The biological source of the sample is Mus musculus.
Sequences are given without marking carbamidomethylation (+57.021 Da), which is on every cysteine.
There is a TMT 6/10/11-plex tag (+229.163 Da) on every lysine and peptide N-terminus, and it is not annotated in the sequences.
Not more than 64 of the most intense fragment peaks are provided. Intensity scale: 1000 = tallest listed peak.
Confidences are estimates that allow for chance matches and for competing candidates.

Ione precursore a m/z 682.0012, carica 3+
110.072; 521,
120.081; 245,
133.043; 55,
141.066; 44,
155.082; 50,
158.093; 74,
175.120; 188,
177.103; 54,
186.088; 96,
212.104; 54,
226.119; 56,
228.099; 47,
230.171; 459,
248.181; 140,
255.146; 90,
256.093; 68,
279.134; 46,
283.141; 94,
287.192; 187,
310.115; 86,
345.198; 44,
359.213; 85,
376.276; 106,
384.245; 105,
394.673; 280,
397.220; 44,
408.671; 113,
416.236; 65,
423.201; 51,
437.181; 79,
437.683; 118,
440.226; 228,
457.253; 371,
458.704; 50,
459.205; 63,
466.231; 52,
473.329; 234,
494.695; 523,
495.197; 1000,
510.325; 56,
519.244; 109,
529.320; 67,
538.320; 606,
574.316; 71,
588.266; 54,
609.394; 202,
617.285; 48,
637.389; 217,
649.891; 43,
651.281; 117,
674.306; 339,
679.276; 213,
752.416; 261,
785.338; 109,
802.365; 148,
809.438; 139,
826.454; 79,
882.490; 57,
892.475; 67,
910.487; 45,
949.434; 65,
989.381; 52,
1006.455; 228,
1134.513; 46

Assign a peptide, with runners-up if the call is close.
{"GPPGVN(deam)GTQGFQGCPGQR": 0.99}

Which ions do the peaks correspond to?
175.120 -> y1, 457.253 -> y4, 617.285 -> y5, 674.306 -> y6, 802.365 -> y7, 949.434 -> y8, 1006.455 -> y9, 1134.513 -> y10, 287.192 -> b1, 384.245 -> b2, 538.320 -> b4, 637.389 -> b5, 752.416 -> b6, 809.438 -> b7, 910.487 -> b8, 158.093 -> y1-NH3, 440.226 -> y4-NH3, 785.338 -> y7-NH3, 892.475 -> b8-H2O, 510.325 -> a4, 609.394 -> a5, 882.490 -> a8, 155.082 -> PG internal, 186.088 -> QG internal, 283.141 -> PGQ internal, 466.231 -> PPGVN(deam) internal, 120.081 -> immonium F, 133.043 -> immonium C(cam), 230.171 -> tag ion

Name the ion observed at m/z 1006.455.
That peak, m/z 1006.455, is y9: the last 9 residues (GFQGCPGQR), charge 1+.

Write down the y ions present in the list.
y1, y4, y5, y6, y7, y8, y9 and y10.

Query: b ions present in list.
b1, b2, b4, b5, b6, b7 and b8.